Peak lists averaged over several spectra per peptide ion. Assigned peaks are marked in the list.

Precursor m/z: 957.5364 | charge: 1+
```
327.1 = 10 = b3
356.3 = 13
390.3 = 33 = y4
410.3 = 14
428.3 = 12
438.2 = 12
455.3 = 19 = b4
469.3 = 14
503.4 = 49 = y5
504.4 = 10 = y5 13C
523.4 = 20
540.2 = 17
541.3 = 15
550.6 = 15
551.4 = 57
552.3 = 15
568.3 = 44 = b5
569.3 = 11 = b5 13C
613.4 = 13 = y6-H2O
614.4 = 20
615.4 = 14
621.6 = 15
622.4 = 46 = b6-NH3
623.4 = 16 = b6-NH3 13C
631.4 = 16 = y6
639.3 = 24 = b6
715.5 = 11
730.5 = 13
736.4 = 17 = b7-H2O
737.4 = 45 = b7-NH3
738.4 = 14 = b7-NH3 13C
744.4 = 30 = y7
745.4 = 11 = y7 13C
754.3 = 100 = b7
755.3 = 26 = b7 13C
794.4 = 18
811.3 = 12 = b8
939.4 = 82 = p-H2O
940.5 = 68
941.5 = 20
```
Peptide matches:
1) VNIQIADGK (confidence 0.99)
Mods: none
Chemical formula: C41H72N12O14
Cleavages seen: 7 of 8
Protein match: Potassium binding protein Kbp (kbp, P0ADE6)
Position in protein: 46-54
Order taken from the database: V1-N2

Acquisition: The material is from Escherichia coli. Fragmentation was done with CID. Fragments were measured at unit resolution, so match them within 0.5 m/z.